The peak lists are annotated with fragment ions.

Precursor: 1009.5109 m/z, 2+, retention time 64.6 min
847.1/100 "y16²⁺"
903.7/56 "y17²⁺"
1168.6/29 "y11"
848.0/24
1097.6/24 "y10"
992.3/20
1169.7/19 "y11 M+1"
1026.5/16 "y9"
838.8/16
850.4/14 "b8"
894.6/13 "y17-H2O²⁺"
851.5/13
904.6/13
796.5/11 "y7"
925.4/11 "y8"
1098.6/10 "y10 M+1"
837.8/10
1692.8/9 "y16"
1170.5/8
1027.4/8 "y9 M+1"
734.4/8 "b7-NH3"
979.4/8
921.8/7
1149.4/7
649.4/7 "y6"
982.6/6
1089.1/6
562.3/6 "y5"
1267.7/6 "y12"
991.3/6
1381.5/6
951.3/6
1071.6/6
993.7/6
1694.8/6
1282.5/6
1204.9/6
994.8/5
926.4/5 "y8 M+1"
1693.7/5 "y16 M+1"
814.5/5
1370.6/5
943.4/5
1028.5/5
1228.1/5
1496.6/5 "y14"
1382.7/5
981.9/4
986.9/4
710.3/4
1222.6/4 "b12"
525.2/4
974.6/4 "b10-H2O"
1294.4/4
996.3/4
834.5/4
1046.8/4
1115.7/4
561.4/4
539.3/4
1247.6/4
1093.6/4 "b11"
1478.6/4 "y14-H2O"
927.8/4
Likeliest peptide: IVLPVDNVAATEFSNDASR
Certainty: near certain
Calculated monoisotopic mass: 2017.0116 Da
Error: -2.2 ppm
Backbone bonds with an ion: 11 of 18
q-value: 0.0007
Neutral mass: 2017.007 Da

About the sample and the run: The digesting enzyme was trypsin. Fragment spectra were generated by CID and measured on LTQ Orbitrap Velos. Fragments were measured at unit resolution, so match them within 0.5 m/z.